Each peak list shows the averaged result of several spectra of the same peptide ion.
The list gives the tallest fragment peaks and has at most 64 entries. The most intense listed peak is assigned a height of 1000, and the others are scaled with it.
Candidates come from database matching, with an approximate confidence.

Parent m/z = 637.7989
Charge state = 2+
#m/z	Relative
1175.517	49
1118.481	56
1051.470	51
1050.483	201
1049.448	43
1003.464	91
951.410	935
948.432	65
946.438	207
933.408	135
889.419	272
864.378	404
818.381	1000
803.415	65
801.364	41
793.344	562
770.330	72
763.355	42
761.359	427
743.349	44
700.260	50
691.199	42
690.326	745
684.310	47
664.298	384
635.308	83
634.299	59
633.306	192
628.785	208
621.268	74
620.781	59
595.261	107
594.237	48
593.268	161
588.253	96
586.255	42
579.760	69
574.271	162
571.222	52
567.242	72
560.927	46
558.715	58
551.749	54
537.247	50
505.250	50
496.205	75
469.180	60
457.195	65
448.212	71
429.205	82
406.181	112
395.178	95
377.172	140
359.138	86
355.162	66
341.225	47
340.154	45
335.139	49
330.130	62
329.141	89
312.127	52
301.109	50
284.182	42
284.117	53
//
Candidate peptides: {"VGDGGAGAGGAVAC(+57.02)R": "99%"}
Mods: carbamidomethylation on C14
Theoretical neutral mass: 1273.5833 Da
Peak annotations: 301.109 int. DGGA, 329.141 b_4, 335.139 y_2, 406.181 y_3, 429.205 a_6, 457.195 b_6, 496.205 b_7-H2O, 505.250 y_4, 567.242 b_8-H2O, 588.253 y_14++, 628.785 precursor-H2O++, 633.306 y_6, 634.299 y_6 13C, 690.326 y_7, 761.359 y_8, 770.330 b_11, 801.364 y_9-NH3, 818.381 y_9, 889.419 y_10, 946.438 y_11, 1003.464 y_12, 1118.481 y_13, 1175.517 y_14

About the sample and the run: The sample analysed here came from Zea mays. Fragmentation was carried out by CID.